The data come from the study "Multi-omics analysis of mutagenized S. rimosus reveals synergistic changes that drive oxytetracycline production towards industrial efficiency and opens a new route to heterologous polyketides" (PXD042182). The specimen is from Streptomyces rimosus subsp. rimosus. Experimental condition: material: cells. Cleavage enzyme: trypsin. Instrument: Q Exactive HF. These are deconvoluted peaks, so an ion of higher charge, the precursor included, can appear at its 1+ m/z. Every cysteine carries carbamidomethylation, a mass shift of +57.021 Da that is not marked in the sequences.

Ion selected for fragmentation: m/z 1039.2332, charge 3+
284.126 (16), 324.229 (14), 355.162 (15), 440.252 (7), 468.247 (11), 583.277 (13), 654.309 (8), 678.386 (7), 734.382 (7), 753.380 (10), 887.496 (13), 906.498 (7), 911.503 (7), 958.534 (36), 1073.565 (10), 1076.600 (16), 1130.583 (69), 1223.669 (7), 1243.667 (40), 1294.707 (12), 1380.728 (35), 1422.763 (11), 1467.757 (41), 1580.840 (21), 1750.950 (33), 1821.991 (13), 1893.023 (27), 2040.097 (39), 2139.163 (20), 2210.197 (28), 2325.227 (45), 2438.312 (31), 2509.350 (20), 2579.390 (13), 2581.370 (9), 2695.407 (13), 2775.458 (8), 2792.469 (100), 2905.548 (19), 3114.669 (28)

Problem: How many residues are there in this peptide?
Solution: Number of residues: 32.

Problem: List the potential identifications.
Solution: LPLPDAALDAVFAAGLLSHLGDAGTGLAELAR - 99%

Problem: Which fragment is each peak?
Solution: y9 = 887.496; y10 = 958.534; y11 = 1073.565; y12 = 1130.583; y13 = 1243.667; y14 = 1380.728; y15 = 1467.757; y15(2+) = 734.382; y16 = 1580.840; y18 = 1750.950; y19 = 1821.991; y19(2+) = 911.503; y20 = 1893.023; y21 = 2040.097; y22 = 2139.163; y23 = 2210.197; y24 = 2325.227; y25 = 2438.312; y26 = 2509.350; y28 = 2695.407; y29 = 2792.469; y30 = 2905.548; b3 = 324.229; b7 = 678.386; b9 = 906.498; b11 = 1076.600; b12 = 1223.669; b13 = 1294.707; b15 = 1422.763; y29-NH3 = 2775.458; int(PDA) = 284.126; int(PDAA) = 355.162; int(PDAAL) = 468.247; int(PDAALD) = 583.277

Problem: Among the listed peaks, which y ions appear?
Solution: y9, y10, y11, y12, y13, y14, y15, y16, y18, y19, y20, y21, y22, y23, y24, y25, y26, y28, y29 and y30.

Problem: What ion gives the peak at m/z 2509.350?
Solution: The ion observed at m/z 2509.350 is y26. It represents the last 26 residues (ALDAVFAAGLLSHLGDAGTGLAELAR), charge 1+.

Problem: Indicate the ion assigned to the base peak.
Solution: For m/z 2792.469, the assignment is y29: the last 29 residues (PDAALDAVFAAGLLSHLGDAGTGLAELAR), charge 1+.

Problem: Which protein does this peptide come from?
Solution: Demethylrebeccamycin-D-glucose O-methyltransferase (rebM2, A0ABY3YUJ3), residues 111 to 142.